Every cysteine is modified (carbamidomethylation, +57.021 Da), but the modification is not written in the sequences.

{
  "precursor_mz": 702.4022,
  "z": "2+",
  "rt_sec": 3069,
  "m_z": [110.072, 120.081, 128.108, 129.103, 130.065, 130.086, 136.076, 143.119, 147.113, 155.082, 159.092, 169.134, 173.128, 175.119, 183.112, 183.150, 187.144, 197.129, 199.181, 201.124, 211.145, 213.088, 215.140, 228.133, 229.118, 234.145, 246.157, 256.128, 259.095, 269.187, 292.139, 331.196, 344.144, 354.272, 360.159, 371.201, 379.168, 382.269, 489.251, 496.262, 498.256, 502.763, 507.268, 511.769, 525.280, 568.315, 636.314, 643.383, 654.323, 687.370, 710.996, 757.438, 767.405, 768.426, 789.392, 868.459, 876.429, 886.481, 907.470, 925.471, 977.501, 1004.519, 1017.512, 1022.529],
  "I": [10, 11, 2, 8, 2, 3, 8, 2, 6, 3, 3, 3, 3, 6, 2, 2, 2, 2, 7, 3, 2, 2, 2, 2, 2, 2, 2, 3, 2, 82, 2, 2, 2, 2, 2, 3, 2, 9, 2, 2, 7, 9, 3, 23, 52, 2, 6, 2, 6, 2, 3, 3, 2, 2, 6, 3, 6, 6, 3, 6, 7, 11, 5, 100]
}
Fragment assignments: y1 (147.11); y2 (234.15); y3 (371.20); y5 (525.28); y6 (654.32); y7 (767.41); y8 (868.46); y9 (925.47); y10 (1022.53); y10^2 (511.77); y11^2 (568.32); b2 (269.19); b3 (382.27); y1-H2O (129.10); y1-NH3 (130.09); y5-H2O (507.27); y6-H2O (636.31); y9-H2O (907.47); y10-H2O (1004.52); y10-H2O^2 (502.76); a1 (128.11); a3 (354.27); PG internal (155.08); IP-CO internal (183.15); TL-CO internal (187.14); TL-H2O internal (197.13); IP internal (211.15); TL internal (215.14); PGT internal (256.13); PGH internal (292.14); PGTLE internal (498.26); immonium H (110.07)
Possible peptides:
  [Acetyl]-ILIPGTLEPGHSK (99%)
Modified residues: acetylation on the N-terminus
Formula: C64H106N16O19
Source protein: Myeloid cell surface antigen CD33 (CD33, P20138)
Location: 147-159
Species: Homo sapiens
Order taken from the database: I1-L2, P9-G10

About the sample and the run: Sample origin: Homo sapiens. The protein sample was treated with trypsin for digestion. Note that fragmentation was by HCD.